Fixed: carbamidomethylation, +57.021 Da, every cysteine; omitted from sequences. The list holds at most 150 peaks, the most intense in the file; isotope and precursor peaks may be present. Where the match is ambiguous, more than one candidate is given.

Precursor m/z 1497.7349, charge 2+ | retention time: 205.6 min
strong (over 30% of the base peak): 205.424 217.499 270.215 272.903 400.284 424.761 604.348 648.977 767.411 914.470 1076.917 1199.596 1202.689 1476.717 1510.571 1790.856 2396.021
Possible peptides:
* TLSSSSQASIEIDSLFEGIDFYTNITR, 60%
* anything else, 40%
Measured neutral mass: 2993.455 Da
Annotated peaks: 604.348 y5 | 767.411 y6 | 914.470 y7 | 1199.596 y10 | 1790.856 y15

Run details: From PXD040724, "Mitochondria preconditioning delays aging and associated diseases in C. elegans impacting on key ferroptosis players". Source organism: Caenorhabditis elegans. The study asks whether mild iron depletion, through frataxin silencing or the iron chelator bipyridine, protects C. elegans against hypoxia-, age- and proteotoxicity-induced neuromuscular decline, possibly by counteracting ferroptosis. Proteomics of worm lysates was used to examine the mechanism. Sample conditions: material: whole worms; extract: tryptic digest of worm lysate. Peptides were produced with trypsin as the protease. The mass spectrometer used for acquisition was Q Exactive.